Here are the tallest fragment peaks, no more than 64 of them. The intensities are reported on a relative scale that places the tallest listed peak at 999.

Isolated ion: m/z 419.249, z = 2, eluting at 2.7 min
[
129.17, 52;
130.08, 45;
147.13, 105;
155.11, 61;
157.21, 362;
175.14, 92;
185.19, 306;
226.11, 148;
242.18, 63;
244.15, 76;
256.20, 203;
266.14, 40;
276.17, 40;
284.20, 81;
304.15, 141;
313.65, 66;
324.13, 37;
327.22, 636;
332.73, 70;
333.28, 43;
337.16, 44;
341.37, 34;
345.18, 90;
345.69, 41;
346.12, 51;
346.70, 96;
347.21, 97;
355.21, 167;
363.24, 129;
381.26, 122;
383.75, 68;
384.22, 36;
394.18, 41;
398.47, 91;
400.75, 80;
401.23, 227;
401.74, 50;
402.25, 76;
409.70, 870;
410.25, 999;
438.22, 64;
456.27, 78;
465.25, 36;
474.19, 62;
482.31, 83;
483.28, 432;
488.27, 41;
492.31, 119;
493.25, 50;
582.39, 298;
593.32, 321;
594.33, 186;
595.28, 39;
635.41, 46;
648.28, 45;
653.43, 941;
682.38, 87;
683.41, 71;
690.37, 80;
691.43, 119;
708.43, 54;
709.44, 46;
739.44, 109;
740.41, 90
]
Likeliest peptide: AIAVAQHK
P(correct): 99%
Mods: none
Chemical formula: C37H64N12O10
Explained intensity: 51%
Backbone bonds with an ion: 6 of 7
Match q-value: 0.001
Precursor neutral mass: 836.483 Da
Stretches of unproven order: A5-Q6
Fragment ions:
[
129.17, 52 (y1-H2O);
130.08, 45 (?);
147.13, 105 (y1);
155.11, 61 (?);
157.21, 362 (a2);
175.14, 92 (?);
185.19, 306 (b2);
226.11, 148 (?);
242.18, 63 (y4 2+);
244.15, 76 (?);
256.20, 203 (b3);
266.14, 40 (?);
276.17, 40 (?);
284.20, 81 (y2);
304.15, 141 (?);
313.65, 66 (?);
324.13, 37 (?);
327.22, 636 (y6 2+);
332.73, 70 (?);
333.28, 43 (?);
337.16, 44 (?);
341.37, 34 (?);
345.18, 90 (?);
345.69, 41 (?);
346.12, 51 (?);
346.70, 96 (?);
347.21, 97 (?);
355.21, 167 (b4);
363.24, 129 (?);
381.26, 122 (?);
383.75, 68 (y7 2+);
384.22, 36 (?);
394.18, 41 (?);
398.47, 91 (?);
400.75, 80 (?);
401.23, 227 (?);
401.74, 50 (?);
402.25, 76 (?);
409.70, 870 (?);
410.25, 999 (precursor-H2O 2+);
438.22, 64 (?);
456.27, 78 (?);
465.25, 36 (y4-H2O);
474.19, 62 (?);
482.31, 83 (?);
483.28, 432 (y4);
488.27, 41 (?);
492.31, 119 (?);
493.25, 50 (?);
582.39, 298 (y5);
593.32, 321 (?);
594.33, 186 (?);
595.28, 39 (?);
635.41, 46 (y6-H2O);
648.28, 45 (?);
653.43, 941 (y6);
682.38, 87 (?);
683.41, 71 (?);
690.37, 80 (?);
691.43, 119 (b7);
708.43, 54 (?);
709.44, 46 (?);
739.44, 109 (?);
740.41, 90 (?)
]

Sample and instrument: This sample is of Prymnesium parvum origin. Recorded for this sample: strain: 12B1; material: lyophilized cell pellet; extract: tryptic peptides (urea/SDS lysate). Proteins were subjected to digestion with trypsin. MS instrument: Orbitrap Fusion | fragmentation: CID. Fragment masses are of low resolution, good to about 0.5 m/z.